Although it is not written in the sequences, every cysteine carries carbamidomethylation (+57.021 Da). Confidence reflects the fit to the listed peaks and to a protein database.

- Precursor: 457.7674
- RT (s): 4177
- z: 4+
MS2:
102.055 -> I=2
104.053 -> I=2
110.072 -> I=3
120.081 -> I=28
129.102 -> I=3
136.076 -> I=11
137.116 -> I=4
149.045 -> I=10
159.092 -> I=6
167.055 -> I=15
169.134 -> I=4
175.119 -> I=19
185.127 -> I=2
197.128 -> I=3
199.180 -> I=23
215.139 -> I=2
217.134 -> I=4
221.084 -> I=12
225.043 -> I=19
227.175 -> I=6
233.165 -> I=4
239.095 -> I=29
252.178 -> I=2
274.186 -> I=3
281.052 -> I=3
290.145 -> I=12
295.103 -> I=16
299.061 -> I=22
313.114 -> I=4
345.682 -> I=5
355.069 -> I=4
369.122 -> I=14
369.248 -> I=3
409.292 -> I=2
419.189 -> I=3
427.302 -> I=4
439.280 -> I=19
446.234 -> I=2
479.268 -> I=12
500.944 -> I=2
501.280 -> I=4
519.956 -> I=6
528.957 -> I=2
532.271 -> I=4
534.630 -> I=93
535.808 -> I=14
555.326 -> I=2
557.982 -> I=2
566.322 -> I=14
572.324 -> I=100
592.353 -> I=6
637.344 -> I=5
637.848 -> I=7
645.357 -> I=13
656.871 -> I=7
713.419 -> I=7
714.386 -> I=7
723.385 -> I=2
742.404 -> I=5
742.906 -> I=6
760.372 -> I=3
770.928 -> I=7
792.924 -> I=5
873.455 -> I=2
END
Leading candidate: ILTARPFRLDLLEDR
Confidence in the match: 99%
PTMs: none
Molecular formula: C82H138N24O23
Calculated monoisotopic mass: 1827.0367 Da
Matched intensity: 53%
Source protein: Neutral alpha-glucosidase AB (GANAB, Q14697)
Order not shown by the fragments: A4-R5, P6-R8
Peak identities:
102.06,immonium E
120.08,immonium F
175.12,y1
197.13,int(LT-H2O)
199.18,a2
215.14,int(LT)
227.18,b2
290.15,y2
419.19,y3
500.94,y12^3
501.28,y12^3 13C
532.27,y4
534.63,y13^3
572.32,y14^3
592.35,b10^2
637.34,y10^2
637.85,y10^2 13C
645.36,y5
742.40,y12-NH3^2
742.91,y12-NH3^2 13C
760.37,y6
792.92,y13-NH3^2
873.46,y7

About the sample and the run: The sample was prepared from Homo sapiens. Conditions of this sample: extract: whole proteome; method: triplex SILAC (light/medium/heavy), basic reversed-phase fractionation, Q Exactive; silac mix: light lenalidomide 1 uM, medium lenalidomide 10 uM, heavy DMSO; fraction: 04. Tandem mass spectra were obtained by HCD.